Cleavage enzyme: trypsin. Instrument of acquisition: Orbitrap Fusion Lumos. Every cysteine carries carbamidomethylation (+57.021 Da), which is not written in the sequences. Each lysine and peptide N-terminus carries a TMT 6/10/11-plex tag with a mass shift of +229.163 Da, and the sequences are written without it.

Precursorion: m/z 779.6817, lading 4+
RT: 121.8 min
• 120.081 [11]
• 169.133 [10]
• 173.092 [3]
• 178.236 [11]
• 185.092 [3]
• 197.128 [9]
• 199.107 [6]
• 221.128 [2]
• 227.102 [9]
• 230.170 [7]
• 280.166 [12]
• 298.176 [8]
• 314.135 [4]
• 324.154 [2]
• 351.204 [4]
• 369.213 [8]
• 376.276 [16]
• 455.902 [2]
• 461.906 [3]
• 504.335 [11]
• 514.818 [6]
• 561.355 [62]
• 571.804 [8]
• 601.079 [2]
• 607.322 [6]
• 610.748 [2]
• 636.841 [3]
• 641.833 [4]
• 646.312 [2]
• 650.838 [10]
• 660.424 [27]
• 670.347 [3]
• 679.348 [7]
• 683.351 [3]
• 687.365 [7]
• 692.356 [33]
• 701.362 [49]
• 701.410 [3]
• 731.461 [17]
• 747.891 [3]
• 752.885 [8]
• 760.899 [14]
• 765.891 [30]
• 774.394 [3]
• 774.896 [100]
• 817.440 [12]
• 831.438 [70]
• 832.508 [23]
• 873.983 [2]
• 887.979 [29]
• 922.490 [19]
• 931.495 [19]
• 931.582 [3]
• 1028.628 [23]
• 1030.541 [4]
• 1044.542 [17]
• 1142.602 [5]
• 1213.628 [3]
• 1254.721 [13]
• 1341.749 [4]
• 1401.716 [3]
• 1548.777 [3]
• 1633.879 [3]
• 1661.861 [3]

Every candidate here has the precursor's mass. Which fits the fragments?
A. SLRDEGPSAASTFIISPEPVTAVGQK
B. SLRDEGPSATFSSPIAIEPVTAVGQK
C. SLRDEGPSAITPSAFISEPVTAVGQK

Answer: A
b and y ion matches: 26 for A, 16 for B and 14 for C.

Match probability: 99%
Labelled peaks: {"immonium F": 120.08, "int. PV-CO": 169.13, "int. TA": 173.09, "int. PS": 185.09, "int. PV": 197.13, "int. PE-CO": 199.11, "int. PE": 227.10, "cleaved tag": 230.17, "int. ISP-H2O": 280.17, "int. ISP": 298.18, "int. SPE": 314.14, "int. PEP": 324.15, "int. PVTA": 369.21, "y1": 376.28, "y2": 504.34, "y8²⁺": 514.82, "y3": 561.36, "b9²⁺": 571.80, "b10²⁺": 607.32, "b11-H2O²⁺": 641.83, "b11²⁺": 650.84, "y4": 660.42, "b12-H2O²⁺": 692.36, "b12²⁺": 701.36, "b4": 701.41, "y5": 731.46, "b13-H2O²⁺": 765.89, "b13²⁺": 774.90, "b14²⁺": 831.44, "y6": 832.51, "b15²⁺": 887.98, "b16-H2O²⁺": 922.49, "b16²⁺": 931.50, "y7": 931.58, "y8": 1028.63, "b18²⁺": 1044.54, "b9": 1142.60, "b10": 1213.63, "y10": 1254.72, "y11": 1341.75, "b12": 1401.72, "b13": 1548.78, "a14": 1633.88, "b14": 1661.86}